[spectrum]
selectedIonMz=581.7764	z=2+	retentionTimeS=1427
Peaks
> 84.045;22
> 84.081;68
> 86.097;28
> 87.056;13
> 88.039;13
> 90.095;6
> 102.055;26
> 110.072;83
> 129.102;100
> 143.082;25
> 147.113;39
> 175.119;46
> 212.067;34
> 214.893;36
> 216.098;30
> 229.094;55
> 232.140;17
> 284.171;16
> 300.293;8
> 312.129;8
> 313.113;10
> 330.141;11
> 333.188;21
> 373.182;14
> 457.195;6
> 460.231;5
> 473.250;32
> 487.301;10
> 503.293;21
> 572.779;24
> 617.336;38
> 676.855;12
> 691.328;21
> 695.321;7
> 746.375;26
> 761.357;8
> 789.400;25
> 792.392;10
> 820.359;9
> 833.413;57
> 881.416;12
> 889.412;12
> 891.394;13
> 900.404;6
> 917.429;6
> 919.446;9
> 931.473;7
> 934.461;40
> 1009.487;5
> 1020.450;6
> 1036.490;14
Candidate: NNTSENGLTGR, probability 0.99
Modifications: none
Formula: C44H75N17O20
Theoretical neutral mass: 1161.5374 Da
Precursor error: +0.7 ppm
Bond coverage: 8 of 10
Protein: General transcription factor 3C polypeptide 1 (Gtf3c1, Q8K284)
Location: 1139-1149
Protein's organism: Mus musculus
Residues whose order the peaks leave open: G7-L8
Labelled peaks: 84.045 = imm E-H2O | 86.097 = imm L/I | 87.056 = a1 | 102.055 = imm E | 175.119 = y1 | 212.067 = b2-NH3 | 229.094 = b2 | 232.140 = y2 | 312.129 = b3-H2O | 313.113 = b3-NH3 | 330.141 = b3 | 333.188 = y3 | 503.293 = y5 | 617.336 = y6 | 746.375 = y7 | 833.413 = y8 | 917.429 = y9-NH3 | 934.461 = y9

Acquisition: Sample from Mus musculus. Experimental condition: material: nuclear extract; extract: GFP-trap immunoprecipitate. Enzyme used for proteolysis: trypsin. Tandem mass spectra were obtained on Q Exactive HF-X by means of HCD fragmentation.